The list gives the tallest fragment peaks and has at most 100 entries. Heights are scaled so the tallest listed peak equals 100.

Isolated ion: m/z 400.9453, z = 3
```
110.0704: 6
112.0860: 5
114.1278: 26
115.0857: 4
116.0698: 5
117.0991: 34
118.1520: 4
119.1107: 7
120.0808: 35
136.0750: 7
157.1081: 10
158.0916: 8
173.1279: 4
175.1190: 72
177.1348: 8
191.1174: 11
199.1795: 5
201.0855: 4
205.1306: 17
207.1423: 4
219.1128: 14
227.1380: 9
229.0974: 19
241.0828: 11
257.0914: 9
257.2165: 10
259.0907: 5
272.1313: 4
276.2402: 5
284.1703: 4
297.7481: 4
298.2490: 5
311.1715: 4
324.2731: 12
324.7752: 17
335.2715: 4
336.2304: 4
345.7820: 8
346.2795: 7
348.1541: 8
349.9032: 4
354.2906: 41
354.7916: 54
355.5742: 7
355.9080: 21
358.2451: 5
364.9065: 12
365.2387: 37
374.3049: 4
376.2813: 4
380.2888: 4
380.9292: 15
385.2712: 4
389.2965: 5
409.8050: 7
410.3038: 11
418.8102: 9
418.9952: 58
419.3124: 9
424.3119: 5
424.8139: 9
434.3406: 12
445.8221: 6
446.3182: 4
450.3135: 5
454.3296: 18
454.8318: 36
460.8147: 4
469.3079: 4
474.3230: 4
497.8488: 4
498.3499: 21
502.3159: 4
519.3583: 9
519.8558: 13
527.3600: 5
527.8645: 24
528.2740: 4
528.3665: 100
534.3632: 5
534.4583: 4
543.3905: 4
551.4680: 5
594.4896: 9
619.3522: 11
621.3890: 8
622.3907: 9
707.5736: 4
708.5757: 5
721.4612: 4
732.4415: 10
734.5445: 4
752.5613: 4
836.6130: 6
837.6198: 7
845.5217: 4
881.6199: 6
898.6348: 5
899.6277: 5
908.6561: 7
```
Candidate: [+32.0564]-NFAELK[+32.0564]VK[+32.0564]R [90%]
PTMs: a deuterated dimethyl label on the N-terminus, a deuterated dimethyl label on K6 and a deuterated dimethyl label on K8 | Molecular formula: C56H85[2H]12N15O13 | Error: -0.2 ppm | Matched intensity: 25% | Cleavages seen: 8 of 8 | From protein: Large ribosomal subunit protein uL30 (Rpl7, P14148) | Protein's organism: Mus musculus | Observed mass: 1199.814 Da | Residues the ladder does not order: none
Marked peaks:
112.0860  immonium R-NH3
119.1107  a1
120.0808  immonium F
157.1081  y1-H2O
158.0916  y1-NH3
175.1190  y1
297.7481  y4^2
335.2715  y2
348.1541  int(FAE)
354.2906  y5^2
409.8050  y6-H2O^2
418.8102  y6^2
434.3406  y3
454.3296  y7^2
474.3230  int(AELK[+32.0564])
527.8645  y8^2
594.4896  y4
707.5736  y5
836.6130  y6

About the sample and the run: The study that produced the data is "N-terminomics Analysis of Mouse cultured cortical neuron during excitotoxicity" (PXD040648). The sample was prepared from Mus musculus. Experimental condition: strain: C57BL/6; material: primary cortical neurons (embryonic, 7 days in vitro); medium: neurobasal medium with B27; extract: N-terminal peptide enrichment (TAILS); fraction: fraction 2. Digestion was done with trypsin. For these measurements the instrument was LTQ Orbitrap and fragmentation was done by HCD.